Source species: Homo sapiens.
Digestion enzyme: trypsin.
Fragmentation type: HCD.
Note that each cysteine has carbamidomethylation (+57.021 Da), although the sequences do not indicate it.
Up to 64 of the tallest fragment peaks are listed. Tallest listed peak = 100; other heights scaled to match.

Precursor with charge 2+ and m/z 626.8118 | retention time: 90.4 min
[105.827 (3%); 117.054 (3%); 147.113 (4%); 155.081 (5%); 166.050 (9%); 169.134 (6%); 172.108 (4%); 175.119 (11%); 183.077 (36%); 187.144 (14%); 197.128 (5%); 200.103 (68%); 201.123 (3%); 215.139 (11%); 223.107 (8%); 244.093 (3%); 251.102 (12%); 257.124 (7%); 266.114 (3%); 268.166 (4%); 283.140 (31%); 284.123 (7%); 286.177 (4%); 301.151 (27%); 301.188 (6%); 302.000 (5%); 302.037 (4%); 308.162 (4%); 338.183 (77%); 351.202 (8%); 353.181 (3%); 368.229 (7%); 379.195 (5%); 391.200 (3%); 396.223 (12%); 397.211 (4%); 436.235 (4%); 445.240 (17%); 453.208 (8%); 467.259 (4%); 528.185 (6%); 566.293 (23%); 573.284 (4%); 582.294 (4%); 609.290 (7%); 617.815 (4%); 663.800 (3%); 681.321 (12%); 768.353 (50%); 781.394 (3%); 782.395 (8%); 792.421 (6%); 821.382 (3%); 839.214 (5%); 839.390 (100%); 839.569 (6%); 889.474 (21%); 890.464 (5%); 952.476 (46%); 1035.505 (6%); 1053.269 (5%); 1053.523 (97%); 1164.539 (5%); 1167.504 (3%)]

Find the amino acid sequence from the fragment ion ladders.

Converting the precursor at m/z 626.8118 (2+) to neutral mass gives 1251.609 Da.

The y ladder begins at 19.018 (water plus a proton) and is read from the C-terminus:
y1 175.119: +156.101 = R
y2 338.183: +163.064 = Y
y3 453.208: +115.025 = D
y4 566.293: +113.085 = L/I
y5 681.321: +115.028 = D
y6 768.353: +87.032 = S
y7 839.390: +71.037 = A
y8 952.476: +113.086 = L/I
y9 1053.523: +101.047 = T
From the final y ion to the full peptide (MH+): 199.09 = a gap that fits A + Q (order open)

b ladder (N-terminus first), start = proton (1.007):
b2 200.103: +199.096 = a gap that fits A + Q (order open)
b3 301.151: +101.048 = T

Partial sequence: [199.096]TLASDLDYR. Mass does not tell L from I, so L stands for either.

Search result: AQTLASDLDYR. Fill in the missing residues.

199.096 = AQ (calculated 199.096)
The whole peptide comes to 1251.610 Da, against 1251.609 measured.

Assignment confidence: 0.99
Assignments:
a2: 172.108
y1: 175.119
b2-NH3: 183.077
int TL-CO: 187.144
int TL-H2O: 197.128
b2: 200.103
int TL: 215.139
int TLA-H2O: 268.166
b3-H2O: 283.140
b3-NH3: 284.123
int TLA: 286.177
b3: 301.151
y2: 338.183
b4-H2O: 396.223
b4-NH3: 397.211
y3: 453.208
b5-H2O: 467.259
y4: 566.293
y10-H2O^2: 582.294
y5: 681.321
y6: 768.353
y7-H2O: 821.382
y7: 839.390
y8: 952.476
y9-H2O: 1035.505
y9: 1053.523